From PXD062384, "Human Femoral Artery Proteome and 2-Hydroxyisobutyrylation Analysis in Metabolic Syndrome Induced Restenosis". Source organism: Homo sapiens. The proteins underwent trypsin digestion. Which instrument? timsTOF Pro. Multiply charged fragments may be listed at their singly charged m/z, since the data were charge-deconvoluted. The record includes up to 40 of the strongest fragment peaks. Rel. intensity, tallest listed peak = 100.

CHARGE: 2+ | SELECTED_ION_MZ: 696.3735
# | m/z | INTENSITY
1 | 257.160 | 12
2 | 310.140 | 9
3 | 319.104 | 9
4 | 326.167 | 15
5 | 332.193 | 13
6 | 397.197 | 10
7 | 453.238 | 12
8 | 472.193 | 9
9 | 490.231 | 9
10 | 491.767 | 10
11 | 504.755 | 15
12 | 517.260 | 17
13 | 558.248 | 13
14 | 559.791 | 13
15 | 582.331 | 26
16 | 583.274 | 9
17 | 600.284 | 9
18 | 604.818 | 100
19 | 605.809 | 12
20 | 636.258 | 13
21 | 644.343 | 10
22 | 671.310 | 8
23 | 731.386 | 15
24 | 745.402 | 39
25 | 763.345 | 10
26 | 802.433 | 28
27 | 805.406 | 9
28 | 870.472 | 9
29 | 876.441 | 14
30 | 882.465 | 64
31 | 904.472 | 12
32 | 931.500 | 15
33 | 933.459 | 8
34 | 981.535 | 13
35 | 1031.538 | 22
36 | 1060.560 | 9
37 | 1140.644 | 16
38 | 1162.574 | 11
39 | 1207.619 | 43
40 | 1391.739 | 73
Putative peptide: ALPEVHYHLGQK
Confidence: confident, 99%
Modifications: none | Molecular formula: C64H98N18O17 | Theoretical neutral mass: 1390.7357 Da | Mass error: -2.4 ppm | Residues the ladder does not order: A1-L2, P3-E4, H8-L9, G10-K12
Peak assignments:
- y2-H2O, 257.160
- y3, 332.193
- y5, 582.331
- y6, 745.402
- y7, 882.465
- y8, 981.535
- b9, 1060.560
- y10, 1207.619
- parent, 1391.739